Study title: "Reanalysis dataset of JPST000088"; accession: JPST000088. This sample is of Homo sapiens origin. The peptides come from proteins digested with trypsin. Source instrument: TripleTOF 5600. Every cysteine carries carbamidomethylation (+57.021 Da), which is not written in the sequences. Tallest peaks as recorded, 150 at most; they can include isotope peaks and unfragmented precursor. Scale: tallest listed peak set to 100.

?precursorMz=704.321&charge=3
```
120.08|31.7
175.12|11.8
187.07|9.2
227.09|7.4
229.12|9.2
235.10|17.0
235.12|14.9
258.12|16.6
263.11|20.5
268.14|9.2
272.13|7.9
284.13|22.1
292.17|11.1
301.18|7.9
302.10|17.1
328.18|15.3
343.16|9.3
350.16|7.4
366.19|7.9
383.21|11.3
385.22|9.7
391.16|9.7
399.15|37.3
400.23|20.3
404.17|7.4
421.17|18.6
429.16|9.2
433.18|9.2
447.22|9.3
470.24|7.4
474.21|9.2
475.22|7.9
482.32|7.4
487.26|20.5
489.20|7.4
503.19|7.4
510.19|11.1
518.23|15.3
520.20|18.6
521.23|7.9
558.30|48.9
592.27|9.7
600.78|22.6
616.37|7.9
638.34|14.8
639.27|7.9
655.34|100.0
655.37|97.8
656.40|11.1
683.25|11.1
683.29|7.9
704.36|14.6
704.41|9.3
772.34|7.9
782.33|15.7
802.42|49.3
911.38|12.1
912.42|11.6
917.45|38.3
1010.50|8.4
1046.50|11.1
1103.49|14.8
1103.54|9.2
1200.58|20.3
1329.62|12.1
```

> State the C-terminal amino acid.
That is arginine (R).

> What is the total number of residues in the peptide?
18 residues.

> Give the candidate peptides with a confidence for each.
DFQEYVEPGEDFPASPQR (prob. 99%)

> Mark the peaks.
120.08	immonium F
175.12	y1
187.07	GE internal
229.12	VE internal
263.11	b2
302.10	GED internal
328.18	y6++
391.16	b3
399.15	PGED internal
400.23	y3
421.17	QEY internal
470.24	y4-NH3
487.26	y4
489.20	EDFP internal
520.20	b4
521.23	EYVE internal
558.30	y5
592.27	y11-NH3++
600.78	y11++
655.34	y6
782.33	b6
802.42	y7
911.38	b7
917.45	y8
1046.50	y9
1200.58	y11
1329.62	y12